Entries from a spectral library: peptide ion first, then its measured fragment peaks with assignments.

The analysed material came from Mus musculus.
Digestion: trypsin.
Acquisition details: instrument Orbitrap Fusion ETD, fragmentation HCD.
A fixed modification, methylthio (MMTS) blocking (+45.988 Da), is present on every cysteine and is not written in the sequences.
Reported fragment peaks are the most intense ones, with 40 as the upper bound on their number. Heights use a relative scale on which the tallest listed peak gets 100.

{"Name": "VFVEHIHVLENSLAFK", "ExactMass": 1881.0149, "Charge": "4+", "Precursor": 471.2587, "mz_array": [120.080, 129.102, 130.086, 147.112, 173.128, 173.576, 175.119, 191.117, 219.149, 233.165, 247.144, 251.150, 267.111, 272.172, 294.181, 365.219, 366.176, 382.196, 409.230, 431.733, 456.234, 478.302, 479.263, 481.265, 485.251, 543.821, 546.291, 563.330, 565.337, 613.315, 616.321, 643.391, 659.374, 670.832, 678.359, 715.390, 763.391, 774.400, 827.354, 862.457], "intensity_array": [96, 30, 26, 39, 15, 100, 15, 14, 45, 13, 19, 10, 10, 23, 25, 37, 9, 8, 15, 19, 9, 9, 11, 9, 11, 9, 13, 12, 9, 14, 19, 9, 16, 9, 14, 13, 10, 18, 15, 19], "label": ["imm F", "y1-H2O", "y1-NH3", "y1", "", "", "", "", "a2", "", "b2", "internal HI", "internal EH", "", "y2", "y3", "internal VEH", "", "", "b7++", "", "y4", "internal VEHI", "b8++", "", "", "", "", "y5", "", "", "", "", "", "", "", "", "", "", "b7"]}
Certainty: high

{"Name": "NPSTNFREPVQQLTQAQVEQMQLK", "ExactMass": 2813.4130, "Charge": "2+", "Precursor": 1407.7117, "mz_array": [140.655, 156.410, 156.464, 156.478, 173.567, 173.586, 225.367, 270.909, 277.886, 279.506, 386.184, 473.656, 519.301, 647.352, 758.490, 776.403, 817.411, 875.459, 918.436, 946.443, 1074.570, 1142.566, 1148.568, 1204.992, 1214.103, 1258.640, 1278.111, 1302.161, 1335.188, 1350.705, 1351.184, 1363.704, 1389.689, 1390.692, 1398.714, 1399.214, 1400.188, 1511.763, 1652.957, 1850.685], "intensity_array": [8, 11, 18, 11, 28, 69, 8, 9, 10, 9, 9, 9, 23, 28, 17, 27, 15, 22, 12, 23, 26, 20, 11, 10, 13, 14, 16, 19, 15, 23, 24, 14, 19, 21, 37, 100, 24, 19, 37, 12], "label": ["", "", "", "", "", "", "", "", "", "", "", "", "y4", "y5", "", "y6", "b7", "y7", "", "b8", "y9", "b10", "b20++", "", "b21++", "y21++", "b22++", "y22++", "", "y23++", "", "", "", "", "prec-H2O++", "prec-NH3++", "", "b13", "", ""]}
Certainty: high

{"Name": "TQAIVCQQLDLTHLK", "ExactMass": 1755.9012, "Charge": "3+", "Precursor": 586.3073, "mz_array": [120.081, 129.102, 136.076, 147.113, 157.133, 169.133, 185.128, 185.165, 195.077, 197.128, 213.160, 230.114, 251.150, 278.063, 301.151, 352.198, 372.220, 397.254, 398.219, 414.235, 434.225, 498.305, 513.302, 547.309, 580.310, 611.388, 646.378, 679.389, 687.842, 726.415, 743.430, 762.430, 780.441, 814.467, 839.498, 950.530, 967.554, 996.544, 1226.602, 1244.611], "intensity_array": [26, 16, 75, 18, 21, 19, 26, 44, 19, 24, 17, 51, 33, 15, 33, 11, 26, 21, 39, 14, 28, 19, 13, 39, 16, 20, 19, 12, 11, 55, 100, 43, 24, 19, 41, 18, 16, 13, 16, 23], "label": ["", "y1-H2O", "", "y1", "", "", "", "", "", "", "", "b2", "", "", "b3", "internal LTH", "", "y3", "", "b4", "", "y4", "b5", "", "prec-H2O+++", "y5", "", "", "", "y6", "", "", "", "", "y7", "y8-NH3", "y8", "", "y10-H2O", "y10"]}
Certainty: high

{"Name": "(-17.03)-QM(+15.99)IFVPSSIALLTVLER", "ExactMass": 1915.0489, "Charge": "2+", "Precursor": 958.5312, "mz_array": [120.080, 129.102, 136.075, 144.304, 144.317, 147.112, 167.081, 173.574, 173.592, 175.118, 185.092, 201.122, 228.133, 243.132, 248.159, 259.074, 344.163, 372.159, 417.246, 491.231, 519.227, 617.363, 618.291, 730.445, 751.343, 843.541, 852.402, 853.414, 914.561, 946.426, 953.446, 966.510, 1059.507, 1114.684, 1166.628, 1280.752, 1281.725, 1298.768, 1397.833, 1470.756], "intensity_array": [6, 3, 5, 2, 2, 2, 2, 20, 2, 4, 2, 2, 2, 3, 2, 12, 16, 40, 2, 8, 20, 6, 3, 3, 4, 2, 4, 4, 6, 3, 3, 3, 2, 2, 2, 5, 3, 100, 5, 3], "label": ["imm F", "", "", "", "", "", "internal PS-H2O", "", "", "y1", "internal PS", "internal SI", "", "internal LE", "", "b2", "a3", "b3", "y3", "a4", "b4", "y5", "b5", "y6", "", "y7", "", "", "y8", "", "", "", "", "y10", "", "y12-H2O", "y12-NH3", "y12", "y13", ""]}
Certainty: high

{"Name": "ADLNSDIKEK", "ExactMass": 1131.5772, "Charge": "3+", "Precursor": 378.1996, "mz_array": [120.081, 129.102, 130.086, 136.076, 141.066, 141.102, 147.113, 156.102, 157.061, 159.077, 173.586, 174.088, 175.119, 183.113, 187.072, 201.124, 202.083, 211.108, 228.135, 229.119, 240.135, 242.187, 258.145, 276.156, 317.110, 371.229, 386.241, 404.251, 430.195, 486.258, 517.335, 573.289, 632.362, 670.309, 687.332, 719.394, 728.405, 729.390, 816.412, 833.437], "intensity_array": [12, 90, 13, 5, 58, 9, 17, 5, 6, 26, 5, 5, 10, 24, 17, 100, 23, 10, 10, 9, 21, 11, 25, 24, 21, 5, 8, 38, 7, 5, 27, 9, 18, 6, 9, 34, 7, 9, 17, 33], "label": ["", "y1-H2O", "y1-NH3", "", "", "", "y1", "", "", "a2", "", "", "", "", "b2", "", "", "", "", "", "", "", "y2-H2O", "y2", "internal NSD", "internal IKE", "y3-H2O", "y3", "internal DLNS", "internal DIKE", "y4", "", "y5", "", "", "y6", "", "", "y7-NH3", "y7"]}
Certainty: high

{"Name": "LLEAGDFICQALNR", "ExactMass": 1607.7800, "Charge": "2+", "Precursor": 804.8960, "mz_array": [120.080, 136.075, 173.575, 175.119, 199.180, 201.123, 216.113, 227.176, 229.119, 233.165, 242.150, 261.160, 356.219, 376.190, 439.219, 473.286, 554.254, 601.348, 634.299, 653.323, 750.340, 768.342, 770.358, 863.424, 931.414, 932.404, 993.561, 1010.495, 1087.439, 1094.477, 1125.517, 1126.520, 1129.561, 1165.509, 1182.541, 1227.545, 1253.584, 1266.565, 1347.584, 1382.623], "intensity_array": [29, 29, 100, 23, 55, 40, 13, 42, 33, 22, 13, 21, 14, 12, 12, 17, 14, 16, 13, 14, 65, 12, 13, 41, 24, 12, 12, 47, 15, 31, 18, 19, 14, 24, 78, 18, 57, 27, 15, 42], "label": ["imm F", "", "", "y1", "a2", "", "", "b2", "", "internal FI-CO", "", "internal FI", "b3", "internal DFI", "", "y4", "y9-H2O++", "y5", "", "", "y6", "", "", "y7", "", "", "", "y8", "", "", "y9", "y9 M+1", "", "y10-NH3", "y10", "", "y11", "", "", "y12"]}
Certainty: high